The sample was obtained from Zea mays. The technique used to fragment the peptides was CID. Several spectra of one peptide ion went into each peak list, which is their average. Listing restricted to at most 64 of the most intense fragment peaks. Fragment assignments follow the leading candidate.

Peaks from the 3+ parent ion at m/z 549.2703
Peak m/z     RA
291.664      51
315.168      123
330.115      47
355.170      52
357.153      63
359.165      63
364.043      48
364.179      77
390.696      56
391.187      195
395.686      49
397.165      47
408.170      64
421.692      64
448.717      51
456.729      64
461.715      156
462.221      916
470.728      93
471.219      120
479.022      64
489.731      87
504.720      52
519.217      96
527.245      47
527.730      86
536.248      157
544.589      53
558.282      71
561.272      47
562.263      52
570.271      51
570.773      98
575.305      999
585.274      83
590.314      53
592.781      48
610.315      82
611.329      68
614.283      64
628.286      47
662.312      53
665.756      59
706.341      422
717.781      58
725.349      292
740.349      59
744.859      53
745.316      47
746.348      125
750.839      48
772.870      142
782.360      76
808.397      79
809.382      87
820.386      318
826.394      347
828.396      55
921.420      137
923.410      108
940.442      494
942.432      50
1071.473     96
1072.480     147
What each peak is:
315.168 → b_3
359.165 → internal NML
391.187 → y_3
461.715 → b_9-H2O 2+
462.221 → y_4
470.728 → b_9 2+
527.245 → b_10-H2O 2+
527.730 → b_10-NH3 2+
536.248 → b_10 2+
558.282 → y_5-NH3
575.305 → y_5
592.781 → b_11 2+
610.315 → b_6
628.286 → b_12 2+
706.341 → y_6
725.349 → b_7
772.870 → y_14 2+
808.397 → b_8-H2O
809.382 → b_8-NH3
820.386 → y_7
826.394 → b_8
921.420 → y_8
923.410 → b_9-NH3
940.442 → b_9
1071.473 → b_10
Candidates, best first:
1) TGRPPTDTNMLAESR (0.99)
Chemical formula: C66H112N22O25S
Calculated monoisotopic mass: 1644.7890 Da
Matched intensity: 69%
Stretches of unproven order: G2-R3, P4-T6, E13-R15